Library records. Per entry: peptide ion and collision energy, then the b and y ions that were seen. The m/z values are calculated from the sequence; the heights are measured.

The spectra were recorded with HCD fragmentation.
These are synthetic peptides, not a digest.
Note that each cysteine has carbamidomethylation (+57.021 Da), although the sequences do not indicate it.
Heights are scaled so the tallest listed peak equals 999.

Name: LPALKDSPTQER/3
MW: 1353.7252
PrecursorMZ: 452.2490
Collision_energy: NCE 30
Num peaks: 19
175.12 114 y1
211.14 86 b2
282.18 171 b3
304.16 86 y2
315.66 228 y5²⁺
359.18 29 y6²⁺
432.22 257 y3
480.74 428 y8²⁺
533.27 300 y4
537.28 371 y9²⁺
572.80 699 y10²⁺
621.33 999 y11²⁺
630.32 428 y5
717.35 442 y6
725.42 14 b7
832.38 713 y7
960.47 271 y8
1073.56 71 y9
1144.60 29 y10

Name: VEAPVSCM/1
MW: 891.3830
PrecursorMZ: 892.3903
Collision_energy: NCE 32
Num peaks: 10
229.12 270 b2
300.16 270 b3
310.09 280 y2
397.12 410 y3
397.21 170 b4
496.19 80 y4
496.28 120 b5
583.31 70 b6
593.24 999 y5
664.28 270 y6

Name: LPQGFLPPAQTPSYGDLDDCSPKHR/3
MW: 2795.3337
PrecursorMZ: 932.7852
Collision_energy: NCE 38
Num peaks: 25
175.12 839 y1
211.14 240 b2
269.17 80 y4²⁺
312.18 340 y2
339.20 100 b3
396.22 180 b4
440.27 90 y3
537.33 649 y4
543.29 639 b5
624.36 240 y5
656.38 729 b6
731.82 80 y12²⁺
784.39 999 y6
823.86 60 y14²⁺
899.42 769 y7
921.52 90 b9
1014.44 480 y8
1022.46 50 y18²⁺
1070.99 230 y19²⁺
1127.53 490 y9
1242.55 130 y10
1299.57 410 y11
1462.64 120 y12
1549.67 90 y13
1646.72 470 y14